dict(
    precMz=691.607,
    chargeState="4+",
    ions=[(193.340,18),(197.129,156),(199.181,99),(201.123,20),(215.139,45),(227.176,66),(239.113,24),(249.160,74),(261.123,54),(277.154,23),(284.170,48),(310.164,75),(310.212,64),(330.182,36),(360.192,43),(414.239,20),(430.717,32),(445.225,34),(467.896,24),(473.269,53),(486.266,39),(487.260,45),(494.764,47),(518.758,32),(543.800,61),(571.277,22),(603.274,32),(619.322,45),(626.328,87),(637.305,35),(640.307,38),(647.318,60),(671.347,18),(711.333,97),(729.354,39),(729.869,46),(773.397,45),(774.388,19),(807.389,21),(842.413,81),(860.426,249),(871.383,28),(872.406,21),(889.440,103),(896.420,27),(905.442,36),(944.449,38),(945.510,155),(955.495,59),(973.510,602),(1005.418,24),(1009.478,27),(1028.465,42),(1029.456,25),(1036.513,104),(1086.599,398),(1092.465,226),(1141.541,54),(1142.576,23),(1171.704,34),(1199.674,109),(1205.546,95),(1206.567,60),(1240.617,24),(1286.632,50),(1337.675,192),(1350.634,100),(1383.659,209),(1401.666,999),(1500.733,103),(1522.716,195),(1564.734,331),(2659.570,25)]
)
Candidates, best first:
* VSARPDFSLLIYPVISM[+15.9949]ENETTHK, probability 0.99
Calculated monoisotopic mass: 2762.3949 Da; Share of listed intensity explained: 77%; Cleavages seen: 14 of 23; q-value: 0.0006; Protein match: Acetyl esterase/lipase (SAMN05444388_10722, A0A1M5QG71); Residues: 187-210; Species: Flavobacterium johnsoniae; Neutral mass: 2762.399 Da
Annotation: 284.170 -> y2, 486.266 -> y4, 729.354 -> y6, 1005.418 -> y8, 1092.465 -> y9, 1205.546 -> y10, 603.274 -> y10^2, 1401.666 -> y12, 467.896 -> y12^3, 1564.734 -> y13, 414.239 -> b4, 626.328 -> b6, 773.397 -> b7, 860.426 -> b8, 430.717 -> b8^2, 973.510 -> b9, 487.260 -> b9^2, 1086.599 -> b10, 543.800 -> b10^2, 1199.674 -> b11, 1240.617 -> b22^2, 711.333 -> y6-H2O, 1028.465 -> y9-CH4SO, 1141.541 -> y10-CH4SO, 571.277 -> y10-CH4SO^2, 1337.675 -> y12-CH4SO, 1383.659 -> y12-H2O, 1500.733 -> y13-CH4SO, 842.413 -> b8-H2O, 955.495 -> b9-H2O, 945.510 -> a9, 197.129 -> int(PV), 199.181 -> int(LL-CO), 201.123 -> int(SL), 227.176 -> int(LL), 239.113 -> int(TH), 249.160 -> int(IY-CO), 261.123 -> int(YP), 277.154 -> int(IY), 310.212 -> int(PVI), 360.192 -> int(YPV)

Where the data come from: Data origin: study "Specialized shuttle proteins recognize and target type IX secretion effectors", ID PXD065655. Taxon: Flavobacterium johnsoniae. Recorded for this sample: strain: CJ1827 (streptomycin-resistant derivative of ATCC 17061); material: cell lysate; medium: Casitone Yeast Extract (CYE); extract: anti-GFP co-immunoprecipitation after DSSO cross-linking. Proteins were subjected to digestion with trypsin. The experiment used Q Exactive Plus as its mass spectrometer. Multiply charged fragments may be listed at their singly charged m/z, since the data were charge-deconvoluted.